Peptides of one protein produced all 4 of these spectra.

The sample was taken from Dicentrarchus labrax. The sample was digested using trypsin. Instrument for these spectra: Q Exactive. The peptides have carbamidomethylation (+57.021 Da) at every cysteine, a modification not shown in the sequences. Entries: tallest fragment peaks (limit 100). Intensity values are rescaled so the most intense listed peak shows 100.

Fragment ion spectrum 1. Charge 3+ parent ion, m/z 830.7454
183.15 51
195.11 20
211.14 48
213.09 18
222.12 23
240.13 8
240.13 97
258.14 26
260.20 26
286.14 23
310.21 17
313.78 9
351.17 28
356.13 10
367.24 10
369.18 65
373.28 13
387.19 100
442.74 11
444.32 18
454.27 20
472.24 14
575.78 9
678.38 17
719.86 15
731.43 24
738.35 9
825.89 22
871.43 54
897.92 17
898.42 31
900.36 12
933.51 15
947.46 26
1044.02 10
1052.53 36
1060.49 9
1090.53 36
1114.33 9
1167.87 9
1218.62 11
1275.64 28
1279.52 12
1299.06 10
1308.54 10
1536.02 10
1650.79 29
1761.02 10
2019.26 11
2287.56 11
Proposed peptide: EKEPIVGSPDYGKDEDSAEALLK (0.99)
Peak assignments: 260.20 [y2]; 373.28 [y3]; 444.32 [y4]; 731.43 [y7]; 1090.53 [y10]; 1218.62 [y11]; 1275.64 [y12]; 719.86 [y13++]; 1650.79 [y15]; 825.89 [y15++]; 897.92 [y17++]; 947.46 [y18++]; 258.14 [b2]; 387.19 [b3]; 1052.53 [b10]; 240.13 [b2-H2O]; 369.18 [b3-H2O]; 678.38 [b6-H2O]; 183.15 [internal-PI-CO]; 211.14 [internal-PI]; 213.09 [internal-PD]; 310.21 [internal-PIV]; 367.24 [internal-PIVG]; 454.27 [internal-PIVGS]; 898.42 [y17++ isotope]

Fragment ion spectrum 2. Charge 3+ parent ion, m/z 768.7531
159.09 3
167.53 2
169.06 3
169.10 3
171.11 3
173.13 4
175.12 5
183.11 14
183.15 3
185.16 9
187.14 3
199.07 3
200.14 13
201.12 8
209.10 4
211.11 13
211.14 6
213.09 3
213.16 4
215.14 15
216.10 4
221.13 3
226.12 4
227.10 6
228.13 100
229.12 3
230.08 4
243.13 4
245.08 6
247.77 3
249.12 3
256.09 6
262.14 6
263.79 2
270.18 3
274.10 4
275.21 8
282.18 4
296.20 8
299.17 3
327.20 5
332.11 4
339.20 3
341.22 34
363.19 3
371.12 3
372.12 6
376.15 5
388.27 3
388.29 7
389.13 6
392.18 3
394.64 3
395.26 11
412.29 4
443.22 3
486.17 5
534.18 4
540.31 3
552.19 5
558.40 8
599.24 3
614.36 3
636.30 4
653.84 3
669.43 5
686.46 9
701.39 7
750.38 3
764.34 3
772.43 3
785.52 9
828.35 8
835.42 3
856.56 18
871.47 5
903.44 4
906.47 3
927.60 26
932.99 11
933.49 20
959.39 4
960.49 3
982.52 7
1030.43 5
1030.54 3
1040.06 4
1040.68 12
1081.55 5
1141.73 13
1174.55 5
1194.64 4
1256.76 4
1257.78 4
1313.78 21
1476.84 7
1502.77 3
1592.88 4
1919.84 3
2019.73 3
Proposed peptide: LNLVGSEDYGDTLAAVQGLLKK (0.99)
Peak assignments: 275.21 [y2]; 388.29 [y3]; 558.40 [y5]; 686.46 [y6]; 785.52 [y7]; 856.56 [y8]; 927.60 [y9]; 1040.68 [y10]; 1141.73 [y11]; 1256.76 [y12]; 1313.78 [y13]; 1476.84 [y14]; 932.99 [y18++]; 982.52 [y19++]; 228.13 [b2]; 341.22 [b3]; 669.43 [y6-NH3]; 1030.54 [y20-NH3++]; 211.11 [b2-NH3]; 200.14 [a2]; 171.11 [internal-AV]; 185.16 [internal-LV-CO]; 187.14 [internal-TL-CO]; 213.16 [internal-LV]; 215.14 [internal-TL]; 245.08 [internal-ED]; 256.09 [internal-GSE-H2O]; 270.18 [internal-LVG]; 274.10 [internal-GSE]; 299.17 [internal-AVQ]; 327.20 [internal-NLV]; 332.11 [internal-SED]; 389.13 [internal-GSED]; 412.29 [internal-GLLK]; 933.49 [y18++ isotope]

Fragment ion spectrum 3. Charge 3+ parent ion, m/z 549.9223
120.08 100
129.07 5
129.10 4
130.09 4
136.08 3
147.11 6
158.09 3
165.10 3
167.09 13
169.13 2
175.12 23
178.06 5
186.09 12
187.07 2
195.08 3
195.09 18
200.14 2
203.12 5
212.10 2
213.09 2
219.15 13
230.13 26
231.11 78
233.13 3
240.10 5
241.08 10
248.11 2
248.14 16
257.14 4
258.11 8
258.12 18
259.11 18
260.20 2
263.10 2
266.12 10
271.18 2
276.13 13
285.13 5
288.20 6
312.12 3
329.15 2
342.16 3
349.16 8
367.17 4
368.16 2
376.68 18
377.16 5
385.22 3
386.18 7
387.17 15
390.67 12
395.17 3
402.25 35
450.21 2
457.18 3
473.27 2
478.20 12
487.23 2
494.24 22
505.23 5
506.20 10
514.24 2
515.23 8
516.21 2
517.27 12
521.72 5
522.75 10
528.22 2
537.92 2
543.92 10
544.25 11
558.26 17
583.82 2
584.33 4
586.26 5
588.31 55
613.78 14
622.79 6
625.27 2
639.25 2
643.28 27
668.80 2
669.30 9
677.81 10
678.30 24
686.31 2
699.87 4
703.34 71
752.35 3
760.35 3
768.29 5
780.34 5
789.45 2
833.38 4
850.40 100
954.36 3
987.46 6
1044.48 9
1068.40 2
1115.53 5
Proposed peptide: QFQEAGHFDADNIR (0.99)
Peak assignments: 175.12 [y1]; 288.20 [y2]; 402.25 [y3]; 517.27 [y4]; 588.31 [y5]; 703.34 [y6]; 850.40 [y7]; 987.46 [y8]; 494.24 [y8++]; 1044.48 [y9]; 522.75 [y9++]; 1115.53 [y10]; 558.26 [y10++]; 622.79 [y11++]; 760.35 [y13++]; 276.13 [b2]; 158.09 [y1-NH3]; 271.18 [y2-NH3]; 385.22 [y3-NH3]; 686.31 [y6-NH3]; 833.38 [y7-NH3]; 613.78 [y11-H2O++]; 677.81 [y12-H2O++]; 678.30 [y12-NH3++]; 258.12 [b2-H2O]; 259.11 [b2-NH3]; 386.18 [b3-H2O]; 387.17 [b3-NH3]; 515.23 [b4-H2O]; 516.21 [b4-NH3]; 586.26 [b5-H2O]; 643.28 [b6-H2O]; 780.34 [b7-H2O]; 390.67 [b7-H2O++]; 521.72 [b9-H2O++]; 248.14 [a2]; 543.92 [precursor-H2O+++]; 129.07 [internal-AG]; 167.09 [internal-GH-CO]; 187.07 [internal-DA]; 195.09 [internal-GH]; 240.10 [internal-QE-H2O]; 257.14 [internal-HF-CO]; 258.11 [internal-QE]; 263.10 [internal-FD]; 266.12 [internal-AGH]; 285.13 [internal-HF]; 329.15 [internal-QEA]; 342.16 [internal-GHF]; 395.17 [internal-EAGH]; 457.18 [internal-GHFD]; 120.08 [imm F]; 544.25 [precursor-H2O+++ isotope]

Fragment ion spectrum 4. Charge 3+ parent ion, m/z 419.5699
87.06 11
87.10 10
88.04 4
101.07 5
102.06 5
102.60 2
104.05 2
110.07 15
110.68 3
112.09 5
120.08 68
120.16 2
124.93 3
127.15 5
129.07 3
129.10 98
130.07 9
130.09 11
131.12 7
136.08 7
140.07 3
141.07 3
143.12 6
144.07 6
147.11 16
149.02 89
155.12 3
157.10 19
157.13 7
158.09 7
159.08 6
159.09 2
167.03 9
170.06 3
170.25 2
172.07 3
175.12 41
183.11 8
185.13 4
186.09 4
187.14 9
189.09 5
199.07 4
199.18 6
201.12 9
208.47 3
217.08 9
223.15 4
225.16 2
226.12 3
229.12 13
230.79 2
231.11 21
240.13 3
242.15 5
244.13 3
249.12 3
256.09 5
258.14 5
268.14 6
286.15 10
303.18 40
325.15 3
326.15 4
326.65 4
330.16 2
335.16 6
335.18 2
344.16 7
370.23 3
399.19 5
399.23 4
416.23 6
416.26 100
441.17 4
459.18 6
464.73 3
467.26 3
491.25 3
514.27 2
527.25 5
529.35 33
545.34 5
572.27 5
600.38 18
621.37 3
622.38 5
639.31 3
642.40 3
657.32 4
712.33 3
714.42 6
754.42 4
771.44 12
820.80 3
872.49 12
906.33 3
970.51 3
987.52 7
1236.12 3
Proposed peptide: GVIDTGNALIQR (0.99)
Peak assignments: 175.12 [y1]; 303.18 [y2]; 416.26 [y3]; 529.35 [y4]; 600.38 [y5]; 714.42 [y6]; 771.44 [y7]; 872.49 [y8]; 987.52 [y9]; 157.10 [b2]; 657.32 [b7]; 158.09 [y1-NH3]; 286.15 [y2-NH3]; 399.23 [y3-NH3]; 754.42 [y7-NH3]; 639.31 [b7-H2O]; 129.10 [a2]; 141.07 [internal-TG-H2O]; 157.13 [internal-AL-CO]; 159.08 [internal-TG]; 172.07 [internal-GN]; 185.13 [internal-AL]; 189.09 [internal-DT-CO]; 199.07 [internal-DT-H2O]; 201.12 [internal-ID-CO]; 217.08 [internal-DT]; 229.12 [internal-ID]; 242.15 [internal-IQ]; 330.16 [internal-IDT]; 344.16 [internal-TGNA]; 87.06 [imm N]; 88.04 [imm D]; 101.07 [imm Q]; 112.09 [imm R-NH3]

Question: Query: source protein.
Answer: Spectrin alpha chain, non-erythrocytic 1 (sptan1, A0A8C4ER16).